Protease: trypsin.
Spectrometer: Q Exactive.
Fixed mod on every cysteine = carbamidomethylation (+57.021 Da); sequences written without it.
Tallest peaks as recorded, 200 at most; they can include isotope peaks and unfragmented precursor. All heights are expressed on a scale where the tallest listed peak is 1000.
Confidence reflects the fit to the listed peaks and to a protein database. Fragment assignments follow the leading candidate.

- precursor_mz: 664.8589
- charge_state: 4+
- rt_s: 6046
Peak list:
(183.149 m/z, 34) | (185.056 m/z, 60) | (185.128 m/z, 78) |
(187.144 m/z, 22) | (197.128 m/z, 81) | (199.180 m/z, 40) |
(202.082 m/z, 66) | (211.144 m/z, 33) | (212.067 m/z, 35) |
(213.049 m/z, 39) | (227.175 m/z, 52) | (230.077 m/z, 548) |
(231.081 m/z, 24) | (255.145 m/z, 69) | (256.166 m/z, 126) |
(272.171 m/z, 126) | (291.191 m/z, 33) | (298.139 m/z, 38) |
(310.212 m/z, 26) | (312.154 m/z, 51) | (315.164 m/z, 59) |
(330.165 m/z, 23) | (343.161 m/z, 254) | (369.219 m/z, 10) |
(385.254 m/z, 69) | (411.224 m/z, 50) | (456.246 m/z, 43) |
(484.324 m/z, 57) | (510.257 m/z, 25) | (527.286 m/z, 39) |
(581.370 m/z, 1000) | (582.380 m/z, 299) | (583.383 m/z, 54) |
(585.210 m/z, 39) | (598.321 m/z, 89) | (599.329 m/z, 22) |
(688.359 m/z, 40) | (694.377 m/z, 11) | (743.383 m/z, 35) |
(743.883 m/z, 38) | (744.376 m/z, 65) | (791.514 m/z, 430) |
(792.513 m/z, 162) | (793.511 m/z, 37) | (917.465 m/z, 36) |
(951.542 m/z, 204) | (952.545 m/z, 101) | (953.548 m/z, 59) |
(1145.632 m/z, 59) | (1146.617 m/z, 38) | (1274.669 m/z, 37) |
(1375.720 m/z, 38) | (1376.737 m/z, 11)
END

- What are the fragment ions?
  y2	272.171
y3	385.254
y4	484.324
y5	581.370
y5++	291.191
y7	791.514
y8	951.542
y10	1145.632
y11	1274.669
y12	1375.720
y12++	688.359
b2	230.077
b3	343.161
b4	456.246
b5	527.286
b6	598.321
y2-NH3	255.145
y13-H2O++	743.383
y13-NH3++	743.883
b2-H2O	212.067
b2-NH3	213.049
b5-NH3	510.257
b7-NH3	694.377
a2	202.082
a3	315.164
int. PI-CO	183.149
int. LA	185.128
int. PV	197.128
int. LL-CO	199.180
int. PI	211.144
int. LL	227.175
int. LAA	256.166
int. IPV	310.212
int. LDT-H2O	312.154
int. LDT	330.165
b2 M+1	231.081
b6 M+1	599.329
y7 M+1	792.513
y7 M+2	793.511
y8 M+1	952.545
y8 M+2	953.548

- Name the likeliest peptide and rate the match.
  {"DNLLAAILDTLQTEGHCPIPVLPR": 0.99}

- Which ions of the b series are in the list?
  b2, b3, b4, b5 and b6.